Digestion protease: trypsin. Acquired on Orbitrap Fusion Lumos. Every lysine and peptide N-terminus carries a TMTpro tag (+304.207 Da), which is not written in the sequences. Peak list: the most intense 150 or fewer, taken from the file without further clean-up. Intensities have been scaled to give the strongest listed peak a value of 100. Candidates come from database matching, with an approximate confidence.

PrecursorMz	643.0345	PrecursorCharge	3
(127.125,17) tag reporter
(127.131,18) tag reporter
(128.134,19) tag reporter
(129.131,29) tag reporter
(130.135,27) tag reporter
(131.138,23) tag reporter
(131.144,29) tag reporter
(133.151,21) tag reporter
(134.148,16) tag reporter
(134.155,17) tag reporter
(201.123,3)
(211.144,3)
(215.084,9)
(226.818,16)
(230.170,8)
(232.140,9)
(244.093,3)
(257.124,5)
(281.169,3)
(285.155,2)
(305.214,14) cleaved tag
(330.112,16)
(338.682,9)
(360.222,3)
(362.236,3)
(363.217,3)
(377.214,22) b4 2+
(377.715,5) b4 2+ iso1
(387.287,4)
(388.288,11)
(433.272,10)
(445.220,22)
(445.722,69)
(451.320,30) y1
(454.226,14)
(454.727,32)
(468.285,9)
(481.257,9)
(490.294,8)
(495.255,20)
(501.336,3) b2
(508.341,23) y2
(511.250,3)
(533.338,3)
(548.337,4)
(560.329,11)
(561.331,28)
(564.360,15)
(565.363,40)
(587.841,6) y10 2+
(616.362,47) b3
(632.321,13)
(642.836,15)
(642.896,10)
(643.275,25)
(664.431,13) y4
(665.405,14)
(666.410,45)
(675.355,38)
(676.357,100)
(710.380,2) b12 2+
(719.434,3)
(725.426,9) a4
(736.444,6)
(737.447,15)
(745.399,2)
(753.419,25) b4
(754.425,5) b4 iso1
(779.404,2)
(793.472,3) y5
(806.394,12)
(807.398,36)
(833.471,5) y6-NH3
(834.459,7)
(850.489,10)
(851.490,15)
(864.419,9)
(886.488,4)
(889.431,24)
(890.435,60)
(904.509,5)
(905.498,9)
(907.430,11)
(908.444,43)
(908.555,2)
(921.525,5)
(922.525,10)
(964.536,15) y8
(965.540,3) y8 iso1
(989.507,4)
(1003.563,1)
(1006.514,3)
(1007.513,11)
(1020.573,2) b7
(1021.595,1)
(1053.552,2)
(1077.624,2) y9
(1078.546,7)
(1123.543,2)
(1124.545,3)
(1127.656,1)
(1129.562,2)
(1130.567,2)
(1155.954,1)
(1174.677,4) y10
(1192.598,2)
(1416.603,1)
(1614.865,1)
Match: PVDHPLGGGEGVGK, leaning or PVDHPLGGGEVGGK, doubtful